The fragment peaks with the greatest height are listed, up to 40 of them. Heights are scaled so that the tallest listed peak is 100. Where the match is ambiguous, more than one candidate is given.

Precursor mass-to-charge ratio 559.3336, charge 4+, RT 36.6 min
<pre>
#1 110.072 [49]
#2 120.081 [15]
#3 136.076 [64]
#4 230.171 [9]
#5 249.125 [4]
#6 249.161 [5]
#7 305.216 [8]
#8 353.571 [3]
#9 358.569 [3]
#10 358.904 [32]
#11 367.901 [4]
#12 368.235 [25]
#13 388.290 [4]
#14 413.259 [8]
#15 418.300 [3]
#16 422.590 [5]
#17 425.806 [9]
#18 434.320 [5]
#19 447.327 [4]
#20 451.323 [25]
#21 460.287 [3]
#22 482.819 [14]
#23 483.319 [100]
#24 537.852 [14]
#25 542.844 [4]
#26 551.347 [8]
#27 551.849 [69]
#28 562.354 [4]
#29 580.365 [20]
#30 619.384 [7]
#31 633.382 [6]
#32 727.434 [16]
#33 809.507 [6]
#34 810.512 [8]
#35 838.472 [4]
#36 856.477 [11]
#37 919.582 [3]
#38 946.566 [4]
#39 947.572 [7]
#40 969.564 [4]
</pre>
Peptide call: [TMTpro]-LK[TMTpro]DHYLEFEK[TMTpro] (prob. 99%)
Modifications: a TMTpro tag on the N-terminus, a TMTpro tag on K2 and a TMTpro tag on K10; Molecular formula: C86[13C]21H167N17[15N]6O27; Calculated monoisotopic mass: 2233.2928 Da; Error: +5.6 ppm; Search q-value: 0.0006; Observed mass: 2233.305 Da
Fragment annotation:
  110.07 imm(H)
  120.08 imm(F)
  136.08 imm(Y)
  305.22 intact tag
  368.24 b4+++
  418.30 b1
  422.59 b5+++
  425.81 b2++
  451.32 y1
  460.29 b6+++
  483.32 b3++
  542.84 b4-H2O++
  551.85 b4++
  562.35 y2-H2O
  580.37 y2
  633.38 b5++
  727.43 y3
  838.47 y4-H2O
  856.48 y4
  969.56 y5

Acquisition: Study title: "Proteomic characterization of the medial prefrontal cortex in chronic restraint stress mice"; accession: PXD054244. Taxon: Mus musculus. Experimental condition: material: medial prefrontal cortex. The digesting enzyme was trypsin. Acquisition was done on Orbitrap Fusion Lumos.